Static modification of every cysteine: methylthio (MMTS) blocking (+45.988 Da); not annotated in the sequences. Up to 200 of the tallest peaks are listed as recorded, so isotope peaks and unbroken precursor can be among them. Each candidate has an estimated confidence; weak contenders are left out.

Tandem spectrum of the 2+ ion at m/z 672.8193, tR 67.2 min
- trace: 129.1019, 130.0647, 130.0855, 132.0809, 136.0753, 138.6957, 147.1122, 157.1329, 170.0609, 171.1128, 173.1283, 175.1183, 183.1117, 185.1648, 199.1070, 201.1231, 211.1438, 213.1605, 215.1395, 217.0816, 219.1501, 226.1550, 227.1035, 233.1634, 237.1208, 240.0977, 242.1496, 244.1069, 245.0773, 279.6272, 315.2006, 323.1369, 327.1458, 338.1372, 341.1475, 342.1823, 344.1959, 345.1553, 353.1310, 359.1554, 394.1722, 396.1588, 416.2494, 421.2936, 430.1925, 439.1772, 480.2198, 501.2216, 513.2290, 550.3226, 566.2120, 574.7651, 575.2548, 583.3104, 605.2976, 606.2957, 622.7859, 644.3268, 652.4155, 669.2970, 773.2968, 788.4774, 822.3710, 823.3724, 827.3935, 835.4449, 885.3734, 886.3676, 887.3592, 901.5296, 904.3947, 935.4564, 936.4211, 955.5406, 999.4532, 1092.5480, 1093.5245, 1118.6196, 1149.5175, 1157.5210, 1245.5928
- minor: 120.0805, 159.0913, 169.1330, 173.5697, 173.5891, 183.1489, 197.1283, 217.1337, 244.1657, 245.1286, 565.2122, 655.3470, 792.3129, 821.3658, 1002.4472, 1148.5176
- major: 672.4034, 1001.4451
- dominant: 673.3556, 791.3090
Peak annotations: 120.0805 [imm F] | 129.1019 [y1-18] | 130.0855 [y1-17] | 147.1122 [y1] | 169.1330 [a2] | 183.1489 [internal PI-28] | 197.1283 [b2] | 199.1070 [internal PE-28] | 211.1438 [internal PI] | 217.1337 [internal PF-28] | 227.1035 [internal PE] | 245.1286 [internal PF] | 342.1823 [internal PFP] | 344.1959 [b3] | 353.1310 [y3] | 396.1588 [y7^2] | 501.2216 [y9^2] | 565.2122 [y5] | 566.2120 [y5 iso1] | 574.7651 [y10^2] | 773.2968 [y7-18] | 791.3090 [y7] | 792.3129 [y7 iso1] | 886.3676 [y8-18] | 887.3592 [y8-17] | 904.3947 [y8] | 1001.4451 [y9] | 1002.4472 [y9 iso1] | 1148.5176 [y10] | 1149.5175 [y10 iso1]
Plausible peptides:
* VPFPIPEPDGCK (prob. 99%)
Modified residues: only the fixed ones; Formula: C61H93N13O17S2; Precursor mass error: -1.0 ppm; Share of listed intensity explained: 45%; Bond coverage: 7 of 11; Protein: NPC intracellular cholesterol transporter 2 (Npc2, Q9Z0J0); Species: Mus musculus; Precursor neutral mass: 1343.624 Da

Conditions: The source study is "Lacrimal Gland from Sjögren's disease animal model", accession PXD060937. Sample species: Mus musculus. The sample: material: lacrimal gland; strain: NOR/LtJ (NOD-derived); health: Sjögren's disease model (dry eye); time: 38 weeks of age; extract: urea lysate, S-Trap tryptic digest. The enzyme used for digestion was trypsin. Fragment spectra were generated by HCD and measured on Orbitrap Fusion ETD.